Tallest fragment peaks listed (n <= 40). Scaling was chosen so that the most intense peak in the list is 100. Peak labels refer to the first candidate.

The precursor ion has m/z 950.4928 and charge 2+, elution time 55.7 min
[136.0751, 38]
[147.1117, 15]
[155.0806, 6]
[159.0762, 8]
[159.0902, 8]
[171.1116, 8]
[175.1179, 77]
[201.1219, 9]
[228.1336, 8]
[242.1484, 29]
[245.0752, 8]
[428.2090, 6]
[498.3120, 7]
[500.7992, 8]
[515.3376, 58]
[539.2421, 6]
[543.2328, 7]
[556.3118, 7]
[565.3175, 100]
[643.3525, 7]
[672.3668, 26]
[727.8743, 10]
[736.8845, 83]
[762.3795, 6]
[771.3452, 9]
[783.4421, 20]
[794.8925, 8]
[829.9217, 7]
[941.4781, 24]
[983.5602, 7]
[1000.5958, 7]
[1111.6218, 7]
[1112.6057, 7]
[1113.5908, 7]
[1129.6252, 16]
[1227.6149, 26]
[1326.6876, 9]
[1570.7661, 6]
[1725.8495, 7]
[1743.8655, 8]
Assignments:
y1 175.12
y4 515.34
y9 1000.60
y9^2 500.80
y10 1129.63
y10^2 565.32
y12^2 672.37
y13^2 736.88
y15^2 829.92
b3 242.15
b5 428.21
b8 771.35
b17 1725.85
y4-17 498.31
y7-17 783.44
y9-17 983.56
y10-18 1111.62
y10-17 1112.61
y10-18^2 556.31
y11-17 1227.61
y12-17 1326.69
y13-18^2 727.87
y14-17 1570.77
b6-18 539.24
precursor-18^2 941.48
internal-GI 171.11
internal-SI 201.12
internal-DE 245.08
Peptide candidates:
#1 AGIADEVDESIGIDAIRR	high
Calculated mass: 1898.9698 Da
Error: +0.7 ppm
Matched intensity: 82%
Bond coverage: 7 of 17
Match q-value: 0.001
Protein's organism: Phaeodactylum tricornutum
Neutral mass: 1898.971 Da

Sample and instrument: Sample origin: Phaeodactylum tricornutum. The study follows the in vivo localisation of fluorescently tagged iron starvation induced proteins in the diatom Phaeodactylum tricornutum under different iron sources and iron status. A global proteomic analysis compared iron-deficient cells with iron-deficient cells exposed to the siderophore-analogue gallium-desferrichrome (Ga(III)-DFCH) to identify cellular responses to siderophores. Sample conditions: material: cells. The peptides come from proteins digested with trypsin. For these measurements the instrument was Q Exactive Plus.